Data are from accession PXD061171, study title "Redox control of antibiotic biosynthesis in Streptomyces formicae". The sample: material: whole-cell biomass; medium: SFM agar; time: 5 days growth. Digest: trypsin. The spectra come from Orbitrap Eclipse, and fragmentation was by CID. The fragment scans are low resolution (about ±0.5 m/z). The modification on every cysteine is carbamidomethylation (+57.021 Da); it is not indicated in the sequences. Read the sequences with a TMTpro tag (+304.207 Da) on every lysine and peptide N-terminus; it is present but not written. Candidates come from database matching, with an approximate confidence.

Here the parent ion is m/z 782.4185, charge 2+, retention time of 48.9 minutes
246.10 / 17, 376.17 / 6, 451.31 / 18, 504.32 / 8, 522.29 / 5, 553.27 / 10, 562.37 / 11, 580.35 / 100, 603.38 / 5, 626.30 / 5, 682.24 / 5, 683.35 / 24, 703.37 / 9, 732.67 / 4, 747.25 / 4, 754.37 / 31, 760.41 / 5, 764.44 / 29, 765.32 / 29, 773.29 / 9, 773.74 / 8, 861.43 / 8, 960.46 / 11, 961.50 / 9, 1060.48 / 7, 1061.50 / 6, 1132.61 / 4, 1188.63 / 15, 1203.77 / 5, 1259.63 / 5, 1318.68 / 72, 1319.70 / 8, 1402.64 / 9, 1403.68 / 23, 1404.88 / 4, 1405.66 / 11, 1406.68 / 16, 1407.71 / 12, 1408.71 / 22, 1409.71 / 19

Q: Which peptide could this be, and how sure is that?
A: {"AQVEEVTAADAR": "99%"}

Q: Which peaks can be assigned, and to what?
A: 246.10 -> y2; 376.17 -> b1; 504.32 -> b2; 603.38 -> b3; 703.37 -> y7; 773.29 -> precursor-H2O^2+; 861.43 -> b5; 960.46 -> b6; 961.50 -> y9; 1060.48 -> y10; 1132.61 -> b8; 1188.63 -> y11; 1203.77 -> b9; 1318.68 -> b10; 1319.70 -> b10 13C

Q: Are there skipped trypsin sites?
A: No.